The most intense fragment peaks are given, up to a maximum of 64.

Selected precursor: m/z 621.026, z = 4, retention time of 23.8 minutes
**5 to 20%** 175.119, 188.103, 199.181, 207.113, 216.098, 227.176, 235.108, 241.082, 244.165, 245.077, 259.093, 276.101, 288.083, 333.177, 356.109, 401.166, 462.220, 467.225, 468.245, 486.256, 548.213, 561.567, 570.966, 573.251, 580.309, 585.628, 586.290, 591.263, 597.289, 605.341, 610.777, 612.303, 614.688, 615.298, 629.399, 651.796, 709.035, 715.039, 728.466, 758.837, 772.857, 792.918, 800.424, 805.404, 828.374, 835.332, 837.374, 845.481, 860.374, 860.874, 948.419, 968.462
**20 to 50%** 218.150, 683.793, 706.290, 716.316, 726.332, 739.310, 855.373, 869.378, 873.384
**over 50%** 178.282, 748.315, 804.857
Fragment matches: 199.181: a2, 218.150: y2, 227.176: b2, 241.082: EE-H2O internal, 245.077: DE internal, 259.093: EE internal, 333.177: y3, 462.220: y4, 468.245: b5-H2O, 486.256: b5, 548.213: EM[Oxidation]RD internal, 573.251: y5-H2O, 591.263: y5, 597.289: b6-H2O, 615.298: b6, 651.796: y11-CH4SO++, 683.793: y11++, 706.290: y6, 716.316: y12-CH4SO++, 726.332: b7-H2O, 739.310: y12-H2O++, 748.315: y12++, 772.857: y13-CH4SO++, 804.857: y13++, 835.332: y7, 837.374: y14-CH4SO++, 855.373: b8-H2O, 860.374: y14-H2O++, 860.874: y14-H2O++ isotope, 869.378: y14++, 873.384: b8, 948.419: y8, 968.462: b9-H2O
Shortlist: {"ILSGDEEEIEM[Oxidation]RDLEDEEDAK": "confident, 99%"}
Elemental formula: C100H161N25O46S
Share of listed intensity explained: 68%
Bonds covered: 14 of 20
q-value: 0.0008
Neutral mass: 2480.075 Da

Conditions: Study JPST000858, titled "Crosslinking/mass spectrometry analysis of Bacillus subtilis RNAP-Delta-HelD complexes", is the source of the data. Crosslinking mass spectrometry was used to probe how binding of the delta subunit and HelD reshapes Bacillus subtilis RNA polymerase. RNAP purified from a helD/rpoE deletion strain was assembled alone, with delta, with HelD, or with both. Each complex was crosslinked with sulfo-SDA and analysed unfractionated and as size-exclusion fractions enriched for crosslinked peptides. For digestion, trypsin was used. Measurements were performed with Orbitrap Fusion Lumos as the instrument.